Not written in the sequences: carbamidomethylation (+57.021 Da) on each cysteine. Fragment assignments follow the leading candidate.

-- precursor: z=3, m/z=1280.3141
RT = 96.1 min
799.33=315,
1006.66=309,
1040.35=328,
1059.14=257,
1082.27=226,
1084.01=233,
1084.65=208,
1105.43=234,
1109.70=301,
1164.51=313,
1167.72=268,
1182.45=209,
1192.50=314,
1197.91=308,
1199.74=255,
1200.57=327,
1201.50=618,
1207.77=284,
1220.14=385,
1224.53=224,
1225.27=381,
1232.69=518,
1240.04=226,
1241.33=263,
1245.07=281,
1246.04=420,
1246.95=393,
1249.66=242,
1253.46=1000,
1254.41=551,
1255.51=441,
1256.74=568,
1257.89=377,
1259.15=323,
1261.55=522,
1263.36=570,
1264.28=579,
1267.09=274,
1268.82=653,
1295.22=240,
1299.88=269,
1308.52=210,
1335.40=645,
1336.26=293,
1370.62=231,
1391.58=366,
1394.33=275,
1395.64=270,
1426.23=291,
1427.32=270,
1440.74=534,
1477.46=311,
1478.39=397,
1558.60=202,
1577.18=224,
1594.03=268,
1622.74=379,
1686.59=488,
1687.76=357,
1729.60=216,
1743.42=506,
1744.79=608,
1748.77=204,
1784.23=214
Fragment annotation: 799.33 [y7], 1207.77 [y22^2+], 1264.28 [y23^2+ +L], 1299.88 [y24^2+ +A], 1335.40 [y25^2+ +A], 1622.74 [y30^2+], 1082.27 [y30^3+], 1743.42 [y32^2+ +LE], 1256.74 [y35^3+ +PGQ], 1200.57 [b22^2+], 1748.77 [b33^2+], 1784.23 [b34^2+ +A], 1040.35 [y10 or b10-17], 1224.53 [b12-17 or y34^3+]
Proposed peptides:
* APGQLECETAIAALN(+0.98)SCLRDLDQASLAAVSQQLAPR, probability 40%
* APGQLECETAIAALNSCLRDLDQ(+0.98)ASLAAVSQQLAPR, probability 35%
Positional isomers that this scan does not fully resolve.
Neutral mass: 3837.920 Da

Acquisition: Enzyme: trypsin. The experiment used CID for fragmentation. Fragment masses are of low resolution, good to about 0.5 m/z.